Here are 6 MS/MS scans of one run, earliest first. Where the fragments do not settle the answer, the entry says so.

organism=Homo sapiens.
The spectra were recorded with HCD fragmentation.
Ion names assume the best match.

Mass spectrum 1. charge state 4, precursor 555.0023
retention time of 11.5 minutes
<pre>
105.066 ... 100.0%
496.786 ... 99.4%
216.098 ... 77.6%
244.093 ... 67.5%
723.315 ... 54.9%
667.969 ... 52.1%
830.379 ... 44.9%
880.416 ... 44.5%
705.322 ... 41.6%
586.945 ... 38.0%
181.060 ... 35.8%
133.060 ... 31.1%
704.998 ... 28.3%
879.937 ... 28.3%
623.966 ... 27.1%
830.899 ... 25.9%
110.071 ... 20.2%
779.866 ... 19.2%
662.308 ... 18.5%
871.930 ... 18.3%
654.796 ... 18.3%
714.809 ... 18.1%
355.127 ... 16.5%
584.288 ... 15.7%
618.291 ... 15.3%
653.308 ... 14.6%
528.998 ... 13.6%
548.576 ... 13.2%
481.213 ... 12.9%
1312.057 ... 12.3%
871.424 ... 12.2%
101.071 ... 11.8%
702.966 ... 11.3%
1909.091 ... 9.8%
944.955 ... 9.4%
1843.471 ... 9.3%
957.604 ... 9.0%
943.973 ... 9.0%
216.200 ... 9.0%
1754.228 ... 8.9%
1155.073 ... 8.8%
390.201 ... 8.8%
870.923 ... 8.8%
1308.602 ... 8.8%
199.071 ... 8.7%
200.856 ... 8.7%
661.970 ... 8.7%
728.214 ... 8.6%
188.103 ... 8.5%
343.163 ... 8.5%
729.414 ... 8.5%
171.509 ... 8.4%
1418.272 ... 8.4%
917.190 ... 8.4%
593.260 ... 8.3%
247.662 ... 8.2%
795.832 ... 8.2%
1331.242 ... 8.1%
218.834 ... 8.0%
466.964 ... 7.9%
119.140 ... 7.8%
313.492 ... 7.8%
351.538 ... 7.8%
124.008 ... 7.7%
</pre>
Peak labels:
* 133.060 = y1+
* 390.201 = y3+
* 584.288 = y5+
* 723.315 = y12++
* 779.866 = y13++
* 830.379 = y14++
* 586.945 = y15+++
* 667.969 = y17+++
* 216.098 = b2+
* 244.093 = y2-H2O+
* 481.213 = y8-NH3++
* 714.809 = y12-NH3++
* 870.923 = y15-H2O++
* 199.071 = b2-NH3+
* 188.103 = a2+
* 343.163 = int(N(deam)QV)
* 101.071 = immonium Q
* 110.071 = immonium H
* 871.424 = y15-H2O++ iso1
* 871.930 = y15-H2O++ iso2
ID: SQN(deam)QVTIHSQDQEHGHKEN
Est. probability: 50%
Alternatives: SQNQ(deam)VTIHSQDQEHGHKEN [35%]; other [15%]

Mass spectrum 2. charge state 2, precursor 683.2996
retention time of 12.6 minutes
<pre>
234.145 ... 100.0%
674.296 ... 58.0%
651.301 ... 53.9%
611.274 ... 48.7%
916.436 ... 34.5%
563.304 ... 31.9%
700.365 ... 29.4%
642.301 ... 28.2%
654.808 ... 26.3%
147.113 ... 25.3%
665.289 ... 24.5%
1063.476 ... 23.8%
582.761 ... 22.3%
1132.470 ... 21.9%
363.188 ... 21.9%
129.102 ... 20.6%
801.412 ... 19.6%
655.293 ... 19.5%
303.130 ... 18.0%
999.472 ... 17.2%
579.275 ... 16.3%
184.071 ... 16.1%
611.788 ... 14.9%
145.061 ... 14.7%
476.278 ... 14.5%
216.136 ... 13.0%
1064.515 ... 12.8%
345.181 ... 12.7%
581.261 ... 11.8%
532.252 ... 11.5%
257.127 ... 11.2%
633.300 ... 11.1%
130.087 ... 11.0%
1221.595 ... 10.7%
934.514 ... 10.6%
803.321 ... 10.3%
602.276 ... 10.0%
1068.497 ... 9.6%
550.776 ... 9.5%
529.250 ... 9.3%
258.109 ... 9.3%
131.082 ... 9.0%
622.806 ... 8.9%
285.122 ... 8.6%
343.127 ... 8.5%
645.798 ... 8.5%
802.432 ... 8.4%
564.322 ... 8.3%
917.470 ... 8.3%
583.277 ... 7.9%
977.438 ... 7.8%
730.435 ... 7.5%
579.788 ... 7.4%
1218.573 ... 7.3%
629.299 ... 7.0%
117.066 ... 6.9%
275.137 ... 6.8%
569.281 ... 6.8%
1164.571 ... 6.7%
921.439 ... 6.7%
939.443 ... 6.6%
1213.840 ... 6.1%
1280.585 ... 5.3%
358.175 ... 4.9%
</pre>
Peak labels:
* 147.113 = y1+
* 234.145 = y2+
* 363.188 = y3+
* 476.278 = y4+
* 563.304 = y5+
* 700.365 = y6+
* 801.412 = y7+
* 916.436 = y8+
* 1063.476 = y9+
* 582.761 = y10++
* 611.274 = y11++
* 145.061 = b2+
* 303.130 = b4+
* 1132.470 = b11+
* 129.102 = y1-H2O+
* 130.087 = y1-NH3+
* 216.136 = y2-H2O+
* 345.181 = y3-H2O+
* 999.472 = y9-CH4SO+
* 579.275 = y11-CH4SO++
* 602.276 = y11-H2O++
* 184.071 = b3-H2O+
* 285.122 = b4-H2O+
* 117.066 = a2+
* 275.137 = a4+
* 651.301 = parent-CH4SO++
* 674.296 = parent-H2O++
ID: GSGTM(ox)DTHSLESK
Est. probability: 99%
Mods: oxidation on M5

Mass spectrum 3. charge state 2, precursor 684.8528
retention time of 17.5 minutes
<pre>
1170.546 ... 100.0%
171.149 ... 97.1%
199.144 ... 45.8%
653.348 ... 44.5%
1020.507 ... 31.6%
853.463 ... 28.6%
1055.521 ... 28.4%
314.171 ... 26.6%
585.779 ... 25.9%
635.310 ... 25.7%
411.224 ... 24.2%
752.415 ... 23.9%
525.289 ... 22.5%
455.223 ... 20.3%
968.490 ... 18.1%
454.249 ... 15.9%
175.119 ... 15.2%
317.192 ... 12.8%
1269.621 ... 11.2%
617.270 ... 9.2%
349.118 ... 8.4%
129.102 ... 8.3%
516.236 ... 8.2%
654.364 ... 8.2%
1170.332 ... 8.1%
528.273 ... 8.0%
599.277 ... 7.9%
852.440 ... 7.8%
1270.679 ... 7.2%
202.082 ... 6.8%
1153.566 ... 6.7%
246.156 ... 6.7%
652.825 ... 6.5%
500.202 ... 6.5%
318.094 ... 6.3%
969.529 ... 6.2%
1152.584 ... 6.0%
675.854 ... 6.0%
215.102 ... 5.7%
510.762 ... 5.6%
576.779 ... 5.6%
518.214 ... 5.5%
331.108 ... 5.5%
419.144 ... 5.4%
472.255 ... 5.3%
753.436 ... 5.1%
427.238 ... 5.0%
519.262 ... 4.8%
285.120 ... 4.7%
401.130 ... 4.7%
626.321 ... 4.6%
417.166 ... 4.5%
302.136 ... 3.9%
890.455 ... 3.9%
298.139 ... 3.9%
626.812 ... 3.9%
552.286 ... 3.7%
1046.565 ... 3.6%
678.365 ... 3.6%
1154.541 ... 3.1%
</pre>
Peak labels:
* 175.119 = y1+
* 246.156 = y2+
* 317.192 = y3+
* 454.249 = y4+
* 525.289 = y5+
* 653.348 = y6+
* 752.415 = y7+
* 853.463 = y8+
* 427.238 = y8++
* 968.490 = y9+
* 1055.521 = y10+
* 1170.546 = y11+
* 585.779 = y11++
* 1269.621 = y12+
* 635.310 = y12++
* 199.144 = b2+
* 314.171 = b3+
* 519.262 = y10-H2O++
* 171.149 = a2+
* 215.102 = int(VD)
* 302.136 = int(VDS)
* 318.094 = int(DSD)
ID: VVDSDTVQAHAAR
Est. probability: 90%
Mods: none

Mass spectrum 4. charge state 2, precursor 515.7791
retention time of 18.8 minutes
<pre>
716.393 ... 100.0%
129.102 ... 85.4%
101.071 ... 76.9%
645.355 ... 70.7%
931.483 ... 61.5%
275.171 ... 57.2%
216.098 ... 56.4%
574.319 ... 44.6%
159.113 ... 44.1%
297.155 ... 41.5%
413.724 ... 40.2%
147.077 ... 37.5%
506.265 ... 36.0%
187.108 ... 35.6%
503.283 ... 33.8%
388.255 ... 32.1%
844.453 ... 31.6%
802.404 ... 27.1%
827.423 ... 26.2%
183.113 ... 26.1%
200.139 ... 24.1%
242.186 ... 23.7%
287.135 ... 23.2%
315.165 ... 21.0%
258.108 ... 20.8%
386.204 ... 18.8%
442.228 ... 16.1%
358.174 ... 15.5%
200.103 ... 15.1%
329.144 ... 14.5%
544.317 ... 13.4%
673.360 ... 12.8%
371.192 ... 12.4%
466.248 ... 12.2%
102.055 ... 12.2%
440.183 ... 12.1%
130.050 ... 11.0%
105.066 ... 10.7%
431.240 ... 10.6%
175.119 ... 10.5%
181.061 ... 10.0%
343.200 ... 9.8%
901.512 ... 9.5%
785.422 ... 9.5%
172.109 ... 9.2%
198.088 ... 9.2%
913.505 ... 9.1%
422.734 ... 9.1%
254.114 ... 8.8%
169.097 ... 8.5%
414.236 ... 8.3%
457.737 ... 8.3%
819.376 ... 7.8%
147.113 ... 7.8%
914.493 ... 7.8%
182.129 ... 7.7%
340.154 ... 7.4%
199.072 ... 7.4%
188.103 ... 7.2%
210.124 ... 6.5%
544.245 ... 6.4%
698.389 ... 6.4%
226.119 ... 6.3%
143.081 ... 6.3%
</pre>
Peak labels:
* 147.077 = y1+
* 275.171 = y2+
* 388.255 = y3+
* 503.283 = y4+
* 574.319 = y5+
* 645.355 = y6+
* 716.393 = y7+
* 844.453 = y8+
* 422.734 = y8++
* 931.483 = y9+
* 466.248 = y9++
* 187.108 = b2+
* 315.165 = b3+
* 386.204 = b4+
* 130.050 = y1-NH3+
* 698.389 = y7-H2O+
* 827.423 = y8-NH3+
* 413.724 = y8-H2O++
* 457.737 = y9-NH3++
* 169.097 = b2-H2O+
* 297.155 = b3-H2O+
* 159.113 = a2+
* 143.081 = int(AA)
* 172.109 = int(QA-CO)
* 188.103 = int(SQ-CO)
* 198.088 = int(SQ-H2O)
* 200.103 = int(QA)
* 216.098 = int(SQ)
* 242.186 = int(LK)
* 258.108 = int(AAD)
* 287.135 = int(SQA)
* 329.144 = int(AAAD)
* 358.174 = int(SQAA)
* 371.192 = int(AADL)
* 101.071 = immonium Q
ID: VSQAAADLKQ
Est. probability: 99%
Mods: none

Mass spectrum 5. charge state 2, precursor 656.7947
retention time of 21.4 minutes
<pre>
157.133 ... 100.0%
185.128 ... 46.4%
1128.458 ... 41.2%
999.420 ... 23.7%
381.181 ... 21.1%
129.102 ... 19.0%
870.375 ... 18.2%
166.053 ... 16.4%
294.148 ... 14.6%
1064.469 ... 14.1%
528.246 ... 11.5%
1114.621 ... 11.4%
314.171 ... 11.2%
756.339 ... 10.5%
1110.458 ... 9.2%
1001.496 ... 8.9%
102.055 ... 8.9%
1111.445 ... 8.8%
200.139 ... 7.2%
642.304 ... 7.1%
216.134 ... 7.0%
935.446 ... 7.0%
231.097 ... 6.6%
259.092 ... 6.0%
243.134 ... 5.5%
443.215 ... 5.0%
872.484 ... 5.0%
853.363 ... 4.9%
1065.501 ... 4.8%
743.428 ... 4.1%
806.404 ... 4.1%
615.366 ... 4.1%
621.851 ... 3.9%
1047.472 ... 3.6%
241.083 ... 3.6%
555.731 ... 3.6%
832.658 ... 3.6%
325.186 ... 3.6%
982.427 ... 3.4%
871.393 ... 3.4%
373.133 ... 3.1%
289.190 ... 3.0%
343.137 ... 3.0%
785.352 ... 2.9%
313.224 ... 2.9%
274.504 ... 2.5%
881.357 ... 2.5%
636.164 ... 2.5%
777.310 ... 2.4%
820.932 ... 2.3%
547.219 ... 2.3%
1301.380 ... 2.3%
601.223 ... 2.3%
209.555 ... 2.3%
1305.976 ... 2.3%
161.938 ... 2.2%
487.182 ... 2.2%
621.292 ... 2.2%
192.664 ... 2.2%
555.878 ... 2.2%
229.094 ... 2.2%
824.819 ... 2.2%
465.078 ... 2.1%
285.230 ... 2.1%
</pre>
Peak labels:
* 166.053 = y1+
* 294.148 = y2+
* 381.181 = y3+
* 528.246 = y4+
* 756.339 = y6+
* 870.375 = y7+
* 999.420 = y8+
* 1128.458 = y9+
* 185.128 = b2+
* 314.171 = b3+
* 443.215 = b4+
* 785.352 = b7+
* 853.363 = y7-NH3+
* 1064.469 = y9-CH4SO+
* 1110.458 = y9-H2O+
* 1111.445 = y9-NH3+
* 555.731 = y9-H2O++
* 157.133 = a2+
* 216.134 = int(SK)
* 229.094 = int(NN)
* 231.097 = int(EE-CO)
* 241.083 = int(EE-H2O)
* 243.134 = int(IE)
* 259.092 = int(EE)
* 343.137 = int(NNN)
* 373.133 = int(EEN)
* 102.055 = immonium E
ID: AIEENNNFSKM(ox)
Est. probability: 80%
Alternatives: ALEENNNFSKM(ox) [15%]

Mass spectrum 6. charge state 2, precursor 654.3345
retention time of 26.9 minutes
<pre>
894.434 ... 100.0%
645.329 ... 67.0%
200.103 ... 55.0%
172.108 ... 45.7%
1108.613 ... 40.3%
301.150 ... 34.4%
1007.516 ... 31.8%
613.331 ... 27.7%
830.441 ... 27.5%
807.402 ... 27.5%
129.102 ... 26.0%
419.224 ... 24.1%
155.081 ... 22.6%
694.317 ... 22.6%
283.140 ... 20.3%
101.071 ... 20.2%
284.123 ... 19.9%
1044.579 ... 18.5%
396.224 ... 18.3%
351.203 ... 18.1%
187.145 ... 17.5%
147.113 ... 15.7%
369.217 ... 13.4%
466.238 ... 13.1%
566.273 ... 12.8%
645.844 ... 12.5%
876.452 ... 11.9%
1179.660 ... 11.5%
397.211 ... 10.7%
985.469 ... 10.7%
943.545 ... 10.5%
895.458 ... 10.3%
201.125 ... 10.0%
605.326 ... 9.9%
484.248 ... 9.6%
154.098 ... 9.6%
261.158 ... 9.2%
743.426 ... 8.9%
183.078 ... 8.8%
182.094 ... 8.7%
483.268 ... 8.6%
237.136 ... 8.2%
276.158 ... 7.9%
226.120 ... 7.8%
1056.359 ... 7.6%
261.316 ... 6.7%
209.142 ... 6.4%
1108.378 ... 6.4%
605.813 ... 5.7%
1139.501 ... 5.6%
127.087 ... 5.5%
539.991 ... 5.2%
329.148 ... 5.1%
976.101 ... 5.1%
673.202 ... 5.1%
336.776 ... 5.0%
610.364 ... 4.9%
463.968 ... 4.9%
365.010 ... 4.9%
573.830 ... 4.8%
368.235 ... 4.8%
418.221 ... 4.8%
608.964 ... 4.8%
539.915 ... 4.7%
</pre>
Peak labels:
* 147.113 = y1+
* 261.158 = y2+
* 419.224 = y4+
* 694.317 = y6+
* 807.402 = y7+
* 894.434 = y8+
* 1007.516 = y9+
* 200.103 = b2+
* 301.150 = b3+
* 129.102 = y1-H2O+
* 830.441 = y8-CH4SO+
* 182.094 = b2-H2O+
* 183.078 = b2-NH3+
* 283.140 = b3-H2O+
* 284.123 = b3-NH3+
* 396.224 = b4-H2O+
* 397.211 = b4-NH3+
* 484.248 = b5-NH3+
* 101.071 = a1+
* 172.108 = a2+
* 645.329 = parent-H2O++
* 201.125 = int(IS)
ID: QATISLQM(ox)GTNK
Est. probability: 99%
Mods: oxidation on M8